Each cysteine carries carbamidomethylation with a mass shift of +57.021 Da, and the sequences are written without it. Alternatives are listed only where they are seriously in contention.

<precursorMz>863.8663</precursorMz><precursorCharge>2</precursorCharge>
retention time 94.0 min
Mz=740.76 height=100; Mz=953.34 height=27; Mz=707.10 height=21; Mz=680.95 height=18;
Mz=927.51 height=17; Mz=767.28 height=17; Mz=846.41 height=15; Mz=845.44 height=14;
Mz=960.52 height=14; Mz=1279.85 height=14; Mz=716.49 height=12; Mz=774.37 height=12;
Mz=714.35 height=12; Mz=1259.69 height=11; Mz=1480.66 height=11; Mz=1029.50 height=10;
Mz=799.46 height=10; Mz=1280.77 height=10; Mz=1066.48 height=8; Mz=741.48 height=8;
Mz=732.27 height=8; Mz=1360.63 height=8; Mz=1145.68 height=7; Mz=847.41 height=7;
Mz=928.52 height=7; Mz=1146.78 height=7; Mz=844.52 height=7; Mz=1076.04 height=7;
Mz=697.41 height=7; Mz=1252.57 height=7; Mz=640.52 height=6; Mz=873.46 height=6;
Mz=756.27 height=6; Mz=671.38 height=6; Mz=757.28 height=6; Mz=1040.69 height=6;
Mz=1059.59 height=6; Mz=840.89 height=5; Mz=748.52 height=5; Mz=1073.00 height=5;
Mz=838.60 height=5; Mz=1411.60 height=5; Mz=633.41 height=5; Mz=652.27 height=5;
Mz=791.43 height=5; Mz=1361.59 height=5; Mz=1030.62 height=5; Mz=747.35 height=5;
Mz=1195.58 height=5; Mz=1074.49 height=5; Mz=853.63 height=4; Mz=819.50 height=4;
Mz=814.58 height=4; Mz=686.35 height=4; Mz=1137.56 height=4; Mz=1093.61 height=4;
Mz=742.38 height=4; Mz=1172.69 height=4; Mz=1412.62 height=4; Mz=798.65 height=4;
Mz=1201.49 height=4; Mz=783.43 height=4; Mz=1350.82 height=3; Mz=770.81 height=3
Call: VFPMDALWCDDAMR 99%
Chemical formula: C75H111N19O22S3 | Calculated monoisotopic mass: 1725.7313 Da | Error: -7.7 ppm | Protein: 5'-nucleotidase family protein (MXAN_2661, Q1D8Z3) | Residues the ladder does not order: V1-F2, P3-M4, C9-R14
Ions assigned: 633.41 is a6 | 740.76 is y12(2+) | 767.28 is y6 | 774.37 is b7 | 953.34 is y7 | 960.52 is b8 | 1066.48 is y8 | 1137.56 is y9 | 1252.57 is y10 | 1480.66 is y12

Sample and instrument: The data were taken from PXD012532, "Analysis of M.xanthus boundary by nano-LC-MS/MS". The origin of the sample is Myxococcus xanthus DK 1622. Sample details: strain: DK1622; material: colony cells from interaction zone; medium: CTT agar (1.5%); pairing: wild type with wild type (non-boundary); genotype: wild type. Digest: trypsin. Fragmentation: CID; instrument: LTQ Orbitrap Velos. Low-resolution MS/MS; allow 0.5 m/z on fragment masses.